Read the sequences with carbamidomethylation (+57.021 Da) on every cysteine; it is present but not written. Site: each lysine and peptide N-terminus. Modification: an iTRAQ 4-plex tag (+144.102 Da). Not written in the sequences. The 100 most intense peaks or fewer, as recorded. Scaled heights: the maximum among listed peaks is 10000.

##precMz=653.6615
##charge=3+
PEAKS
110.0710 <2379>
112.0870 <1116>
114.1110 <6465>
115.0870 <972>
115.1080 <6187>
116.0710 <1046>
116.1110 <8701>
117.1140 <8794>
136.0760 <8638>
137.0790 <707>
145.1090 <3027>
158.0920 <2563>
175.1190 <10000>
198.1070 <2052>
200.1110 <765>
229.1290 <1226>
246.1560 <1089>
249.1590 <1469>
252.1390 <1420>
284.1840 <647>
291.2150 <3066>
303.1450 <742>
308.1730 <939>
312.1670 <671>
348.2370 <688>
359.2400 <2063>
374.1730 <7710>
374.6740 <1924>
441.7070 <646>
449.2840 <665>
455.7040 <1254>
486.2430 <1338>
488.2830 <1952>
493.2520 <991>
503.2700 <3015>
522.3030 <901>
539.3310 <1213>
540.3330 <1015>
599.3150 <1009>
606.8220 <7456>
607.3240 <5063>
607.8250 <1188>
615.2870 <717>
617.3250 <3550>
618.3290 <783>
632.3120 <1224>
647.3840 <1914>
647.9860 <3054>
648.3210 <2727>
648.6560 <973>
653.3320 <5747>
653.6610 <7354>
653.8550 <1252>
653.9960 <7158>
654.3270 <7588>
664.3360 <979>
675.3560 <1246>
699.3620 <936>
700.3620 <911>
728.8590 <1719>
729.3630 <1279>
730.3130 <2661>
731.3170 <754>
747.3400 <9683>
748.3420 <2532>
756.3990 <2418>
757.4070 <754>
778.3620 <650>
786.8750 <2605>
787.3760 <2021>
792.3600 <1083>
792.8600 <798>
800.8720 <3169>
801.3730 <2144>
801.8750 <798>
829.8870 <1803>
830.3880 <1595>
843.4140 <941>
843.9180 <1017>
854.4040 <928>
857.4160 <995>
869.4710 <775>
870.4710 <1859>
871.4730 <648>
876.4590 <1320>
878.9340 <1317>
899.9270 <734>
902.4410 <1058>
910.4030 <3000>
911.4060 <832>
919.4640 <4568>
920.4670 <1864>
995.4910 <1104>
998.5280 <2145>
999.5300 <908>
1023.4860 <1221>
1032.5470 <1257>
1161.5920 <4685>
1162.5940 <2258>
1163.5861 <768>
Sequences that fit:
* RSDEDYLYREELAR	99%
Chemical formula: C81[13C]3H131N24[15N]O29 | Explained intensity: 75% | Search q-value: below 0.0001 | Organism: Mus musculus | Neutral mass: 1957.963 Da | Residues whose order the peaks leave open: S2-D3, Y8-R9
Annotation: 175.1190 -> y1; 246.1560 -> y2; 359.2400 -> y3; 488.2830 -> y4; 617.3250 -> y5; 606.8220 -> y9++; 664.3360 -> y10++; 728.8590 -> y11++; 829.8870 -> y13++; 503.2700 -> b3; 252.1390 -> b3++; 632.3120 -> b4; 747.3400 -> b5; 374.1730 -> b5++; 910.4030 -> b6; 455.7040 -> b6++; 1023.4860 -> b7; 800.8720 -> b11++; 857.4160 -> b12++; 158.0920 -> y1-NH3; 229.1290 -> y2-NH3; 599.3150 -> y5-H2O; 756.3990 -> y6-NH3; 919.4640 -> y7-NH3; 1032.5470 -> y8-NH3; 486.2430 -> b3-NH3; 615.2870 -> b4-NH3; 730.3130 -> b5-NH3; 792.3600 -> b11-NH3++; 995.4910 -> a7; 647.9860 -> precursor-NH3+++; 653.6610 -> precursor+++; 112.0870 -> immonium R-NH3; 136.0760 -> immonium Y; 145.1090 -> cleaved tag; 114.1110 -> reporter ion; 115.1080 -> reporter ion; 116.1110 -> reporter ion; 117.1140 -> reporter ion; 137.0790 -> immonium Y isotope; 374.6740 -> b5++ isotope; 607.3240 -> y9++ isotope; 607.8250 -> y9++ 2nd isotope; 618.3290 -> y5 isotope; 648.3210 -> precursor-NH3+++ isotope; 648.6560 -> precursor-NH3+++ 2nd isotope; 653.9960 -> precursor+++ isotope; 654.3270 -> precursor+++ 2nd isotope; 729.3630 -> y11++ isotope; 731.3170 -> b5-NH3 isotope; 748.3420 -> b5 isotope; 757.4070 -> y6-NH3 isotope; 792.8600 -> b11-NH3++ isotope; 801.3730 -> b11++ isotope; 801.8750 -> b11++ 2nd isotope; 830.3880 -> y13++ isotope; 911.4060 -> b6 isotope; 920.4670 -> y7-NH3 isotope

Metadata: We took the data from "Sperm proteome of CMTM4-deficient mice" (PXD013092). The sample originates from Mus musculus. Experimental condition: material: sperm; itraq mix: Cmtm4 knockout and wild type. Protein cleavage by trypsin. The data come from Q Exactive.